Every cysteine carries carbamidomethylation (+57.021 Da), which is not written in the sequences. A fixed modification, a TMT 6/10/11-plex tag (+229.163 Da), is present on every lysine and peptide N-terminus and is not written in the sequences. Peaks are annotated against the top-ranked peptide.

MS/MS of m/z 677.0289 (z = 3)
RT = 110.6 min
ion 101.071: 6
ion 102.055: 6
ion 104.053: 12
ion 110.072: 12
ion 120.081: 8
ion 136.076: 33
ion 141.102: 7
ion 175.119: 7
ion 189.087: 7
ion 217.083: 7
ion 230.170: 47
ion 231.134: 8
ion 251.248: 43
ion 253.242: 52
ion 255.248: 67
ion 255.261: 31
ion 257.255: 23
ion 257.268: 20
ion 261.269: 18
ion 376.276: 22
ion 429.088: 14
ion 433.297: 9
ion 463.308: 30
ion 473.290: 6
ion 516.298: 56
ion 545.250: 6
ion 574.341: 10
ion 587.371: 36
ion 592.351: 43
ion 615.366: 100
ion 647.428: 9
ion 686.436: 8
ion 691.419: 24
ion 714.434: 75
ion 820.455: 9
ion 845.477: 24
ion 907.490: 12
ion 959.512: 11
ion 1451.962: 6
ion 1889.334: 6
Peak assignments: 102.06 (imm E), 104.05 (imm M), 136.08 (imm Y), 189.09 (int. SE-CO), 217.08 (int. SE), 230.17 (cleaved tag), 376.28 (y1), 463.31 (y2), 516.30 (b3), 574.34 (y3-H2O), 587.37 (a4), 592.35 (y3), 615.37 (b4), 686.44 (a5), 691.42 (y4), 714.43 (b5), 820.46 (y5), 845.48 (b6), 907.49 (y6), 959.51 (b7)
Assignment: ATNVVMNYSEVESK
Certainty: very strong
Calculated monoisotopic mass: 2028.0603 Da | Backbone bonds with an ion: 11 of 13 | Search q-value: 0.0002 | Source protein: Clathrin interactor 1a (A0A3Q2CV49) | Location: 14-27 | Protein's organism: Cyprinodon variegatus | Observed mass: 2028.065 Da

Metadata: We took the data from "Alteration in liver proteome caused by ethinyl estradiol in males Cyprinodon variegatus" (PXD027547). The sample material stems from Cyprinodon variegatus. The sample: run type: fraction series; material: liver; sex: male; TMT mix: 5 ethinyl estradiol 100 ng/L pools and 5 solvent control (DMSO) pools; time: 7 days exposure. The proteins had been digested by trypsin. Measurements were performed with LTQ Orbitrap Elite as the instrument.